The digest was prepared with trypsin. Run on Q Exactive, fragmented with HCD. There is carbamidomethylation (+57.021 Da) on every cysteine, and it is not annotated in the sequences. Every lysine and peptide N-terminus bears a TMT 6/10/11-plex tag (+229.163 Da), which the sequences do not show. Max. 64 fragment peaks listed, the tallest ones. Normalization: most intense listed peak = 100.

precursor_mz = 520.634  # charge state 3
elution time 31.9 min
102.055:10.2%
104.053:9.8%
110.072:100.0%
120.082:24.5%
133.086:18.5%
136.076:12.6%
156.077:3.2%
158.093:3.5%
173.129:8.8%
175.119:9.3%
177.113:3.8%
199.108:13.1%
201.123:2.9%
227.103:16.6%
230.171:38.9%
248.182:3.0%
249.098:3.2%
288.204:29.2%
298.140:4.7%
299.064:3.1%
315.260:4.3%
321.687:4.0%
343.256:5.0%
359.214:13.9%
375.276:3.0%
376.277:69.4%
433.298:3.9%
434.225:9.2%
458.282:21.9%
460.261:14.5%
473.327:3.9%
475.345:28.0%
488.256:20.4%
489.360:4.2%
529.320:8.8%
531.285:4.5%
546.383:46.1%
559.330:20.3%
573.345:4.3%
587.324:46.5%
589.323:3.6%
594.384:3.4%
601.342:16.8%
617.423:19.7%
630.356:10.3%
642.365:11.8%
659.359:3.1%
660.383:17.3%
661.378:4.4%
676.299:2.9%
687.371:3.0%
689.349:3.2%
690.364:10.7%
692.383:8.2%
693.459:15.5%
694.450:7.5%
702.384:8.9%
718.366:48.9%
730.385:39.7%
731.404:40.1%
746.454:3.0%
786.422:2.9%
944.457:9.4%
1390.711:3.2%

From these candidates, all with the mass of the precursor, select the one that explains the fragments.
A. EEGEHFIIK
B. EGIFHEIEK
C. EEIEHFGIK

C, that is, EEIEHFGIK. Counting the matched b and y ions gives 5 for A, 4 for B and 8 for C.

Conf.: very high
Ion assignments: 376.277 = y1, 489.360 = y2, 546.383 = y3, 359.214 = b1, 488.256 = b2, 601.342 = b3, 730.385 = b4, 434.225 = b5++, 460.261 = a2, 573.345 = a3, 102.055 = imm(E), 110.072 = imm(H), 120.082 = imm(F), 230.171 = whole tag